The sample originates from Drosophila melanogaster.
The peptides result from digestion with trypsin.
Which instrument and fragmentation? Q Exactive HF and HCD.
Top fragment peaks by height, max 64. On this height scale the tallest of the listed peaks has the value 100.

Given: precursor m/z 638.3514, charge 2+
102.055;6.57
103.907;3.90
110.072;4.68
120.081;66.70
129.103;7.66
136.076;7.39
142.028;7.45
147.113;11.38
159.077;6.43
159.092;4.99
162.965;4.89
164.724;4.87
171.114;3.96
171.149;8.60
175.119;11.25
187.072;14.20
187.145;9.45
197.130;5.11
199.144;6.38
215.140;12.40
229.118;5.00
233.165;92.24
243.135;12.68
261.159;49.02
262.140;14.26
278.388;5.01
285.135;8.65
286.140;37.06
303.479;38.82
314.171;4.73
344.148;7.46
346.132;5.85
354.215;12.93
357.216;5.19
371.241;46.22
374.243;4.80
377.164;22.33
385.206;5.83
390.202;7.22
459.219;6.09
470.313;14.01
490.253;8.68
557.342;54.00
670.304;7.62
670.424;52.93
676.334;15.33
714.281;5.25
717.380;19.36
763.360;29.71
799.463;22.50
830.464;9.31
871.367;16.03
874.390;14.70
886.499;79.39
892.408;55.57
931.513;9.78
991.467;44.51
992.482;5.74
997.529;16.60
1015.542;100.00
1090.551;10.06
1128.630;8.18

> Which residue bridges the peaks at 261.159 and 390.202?
A difference of 129.043 is observed; it matches glutamate (E), residue mass 129.043.

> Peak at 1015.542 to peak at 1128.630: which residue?
Observed difference: 113.088. Matching residue: leucine or isoleucine (L/I). Residue mass: 113.084.

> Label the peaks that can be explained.
| m/z | ion |
|---|---|
| 175.119 | y1+ +R |
| 371.241 | y3+ +PV |
| 470.313 | y4+ +V |
| 557.342 | y5+ +S |
| 670.424 | y6+ +L |
| 799.463 | y7+ +E |
| 886.499 | y8+ +S |
| 1015.542 | y9+ +E |
| 1128.630 | y10+ +L |
| 261.159 | b2+ +FL |
| 390.202 | b3+ +E |
| 354.215 | y3-NH3+ |
| 997.529 | y9-H2O+ |
| 459.219 | b4-H2O+ |
| 233.165 | a2+ |
| 197.130 | internal VP |
| 215.140 | internal LE-CO |
| 243.135 | internal LE |
| 102.055 | immonium E |
| 120.081 | immonium F |

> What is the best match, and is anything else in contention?
FLESELSVPVR - 0.99

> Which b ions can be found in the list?
b2 and b3.

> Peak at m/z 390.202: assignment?
It is b3+ at m/z 390.202: the first 3 residues (FLE), charge 1+.